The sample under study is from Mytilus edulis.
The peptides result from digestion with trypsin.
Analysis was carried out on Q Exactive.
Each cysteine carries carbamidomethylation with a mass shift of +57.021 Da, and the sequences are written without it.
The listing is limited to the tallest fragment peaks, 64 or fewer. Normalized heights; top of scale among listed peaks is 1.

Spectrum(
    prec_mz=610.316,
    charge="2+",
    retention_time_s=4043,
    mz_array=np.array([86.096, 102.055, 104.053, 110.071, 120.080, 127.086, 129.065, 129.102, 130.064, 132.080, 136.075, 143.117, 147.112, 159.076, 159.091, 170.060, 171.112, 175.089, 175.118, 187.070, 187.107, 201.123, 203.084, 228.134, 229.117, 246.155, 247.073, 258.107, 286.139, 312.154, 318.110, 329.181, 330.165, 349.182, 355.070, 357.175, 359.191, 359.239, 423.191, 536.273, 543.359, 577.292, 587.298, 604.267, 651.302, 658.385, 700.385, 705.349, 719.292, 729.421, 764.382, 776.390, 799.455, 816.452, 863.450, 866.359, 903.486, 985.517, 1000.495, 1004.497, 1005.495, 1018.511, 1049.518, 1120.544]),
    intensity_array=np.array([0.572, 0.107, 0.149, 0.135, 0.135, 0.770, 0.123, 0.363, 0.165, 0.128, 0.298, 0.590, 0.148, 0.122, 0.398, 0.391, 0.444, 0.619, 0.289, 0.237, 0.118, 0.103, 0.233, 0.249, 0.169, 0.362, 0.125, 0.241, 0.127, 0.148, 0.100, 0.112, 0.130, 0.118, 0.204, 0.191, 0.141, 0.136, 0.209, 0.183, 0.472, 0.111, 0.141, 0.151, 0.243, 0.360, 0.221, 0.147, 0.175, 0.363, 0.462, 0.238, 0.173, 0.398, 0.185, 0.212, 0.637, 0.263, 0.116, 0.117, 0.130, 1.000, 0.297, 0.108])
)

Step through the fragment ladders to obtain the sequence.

In neutral form, the 2+ precursor at m/z 610.316 has a mass of 1218.617 Da.

From a start of water plus a proton (19.018), the y ions read from the C-terminal end:
y1 147.112: +128.094 = K
y3 423.191: +276.079 = possibly E + M(+15.99) (order not shown)
y4 536.273: +113.082 = L/I
y5 651.302: +115.029 = D
y6 764.382: +113.080 = L/I
y7 863.450: +99.068 = V
y ion 1049.518: +186.068 = possibly W, or A + D, or E + G (order not shown)
y ion 1120.544: +71.026 = A
Step from the last y ion to MH+: 99.08 = V

b series, reading in from the N-terminus, initial value a proton (1.007):
b2 171.112: +170.105 = possibly A + V, or G + L/I (order not shown)
b3 228.134: +57.022 = G
b4 357.175: +129.041 = E

Combined: VAGEVLDL<gap 276.079>K. These steps give only the mass of each gap. Any L could be I.

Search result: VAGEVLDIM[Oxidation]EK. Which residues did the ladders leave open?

Gap 276.079 -> M[Oxidation]E (276.078)
Total: 1218.617 Da calculated, 1218.617 Da from the precursor.

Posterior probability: 99%
Annotation: 86.096 = imm. L/I; 102.055 = imm. E; 104.053 = imm. M; 129.102 = y1-18; 143.117 = a2; 147.112 = y1; 171.112 = b2; 228.134 = b3; 258.107 = int. AGE; 286.139 = int. GEV; 329.181 = a4; 357.175 = b4; 359.191 = y3-64; 423.191 = y3; 536.273 = y4; 587.298 = y5-64; 651.302 = y5; 700.385 = y6-64; 764.382 = y6; 799.455 = y7-64; 863.450 = y7; 985.517 = y9-64; 1049.518 = y9; 1120.544 = y10